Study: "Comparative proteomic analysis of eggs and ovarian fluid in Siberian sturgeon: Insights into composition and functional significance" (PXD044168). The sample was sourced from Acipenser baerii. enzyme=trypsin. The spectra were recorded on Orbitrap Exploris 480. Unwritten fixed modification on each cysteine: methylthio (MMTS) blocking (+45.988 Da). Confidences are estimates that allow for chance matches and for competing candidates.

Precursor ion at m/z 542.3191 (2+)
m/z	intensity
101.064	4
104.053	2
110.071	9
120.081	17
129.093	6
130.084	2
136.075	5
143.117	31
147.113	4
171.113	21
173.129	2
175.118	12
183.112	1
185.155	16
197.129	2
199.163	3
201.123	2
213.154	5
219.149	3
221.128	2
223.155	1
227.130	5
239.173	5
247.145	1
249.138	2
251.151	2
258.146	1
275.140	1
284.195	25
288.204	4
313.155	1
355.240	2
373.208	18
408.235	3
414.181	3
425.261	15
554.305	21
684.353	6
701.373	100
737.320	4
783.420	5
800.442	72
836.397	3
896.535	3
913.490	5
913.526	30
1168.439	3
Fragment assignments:
mz,ion
701.373,y(5)
800.442,y(6)
143.117,a(2)
913.526,y(7)
284.195,b(3)
554.305,y(4)
171.113,b(2)
120.081,imm F
425.261,y(3)
175.118,y(1)
110.071,imm H
684.353,y(5)-17
783.420,y(6)-17
288.204,y(2)
408.235,y(3)-17
219.149,internal VF-28
251.151,internal HL
247.145,internal VF
223.155,internal HL-28
Match: GLLVFEHLR [99%]
Modifications: none | Elemental formula: C51H82N14O12 | Calculated mass: 1082.6237 Da | Precursor error: -0.0 ppm | Share of listed intensity explained: 77% | Backbone bonds with an ion: 7 of 8 | Observed mass: 1082.624 Da